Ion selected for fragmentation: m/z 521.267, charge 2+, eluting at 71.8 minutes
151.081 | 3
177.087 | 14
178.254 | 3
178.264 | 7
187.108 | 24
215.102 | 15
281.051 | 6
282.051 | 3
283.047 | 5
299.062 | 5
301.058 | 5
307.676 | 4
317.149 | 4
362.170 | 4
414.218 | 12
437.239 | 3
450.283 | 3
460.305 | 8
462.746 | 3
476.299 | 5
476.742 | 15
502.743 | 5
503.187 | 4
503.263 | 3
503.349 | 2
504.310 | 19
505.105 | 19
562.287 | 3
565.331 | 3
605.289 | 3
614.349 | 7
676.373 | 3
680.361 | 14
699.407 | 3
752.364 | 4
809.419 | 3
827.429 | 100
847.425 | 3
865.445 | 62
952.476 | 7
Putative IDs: {"DVFDKFISA": "99%"}
PTMs: none | Chemical formula: C49H72N10O15 | Monoisotopic mass: 1040.5179 Da | Backbone bonds with an ion: 7 of 8 | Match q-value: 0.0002 | Protein match: Heat shock 70 kDa protein 12A (HSPA12A, O43301) | Residues: 566-574 | Residues the ladder does not order: D1-V2
Peak annotations:
mz,ion
177.09,y2
437.24,y4
565.33,y5
680.36,y6
827.43,y7
414.22,y7²⁺
215.10,b2
362.17,b3
605.29,b5
752.36,b6
865.45,b7
952.48,b8
476.74,b8²⁺
809.42,y7-H2O
187.11,a2

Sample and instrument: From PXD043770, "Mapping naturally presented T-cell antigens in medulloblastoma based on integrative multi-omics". The sample is from Homo sapiens. Sample details: material: brain tumor tissue; clinical group: medulloblastoma; extract: HLA class I immunoprecipitation (W6/32). The spectra come from peptides that were not subjected to protease digestion. Instrument: Orbitrap Fusion Lumos; fragmentation: CID.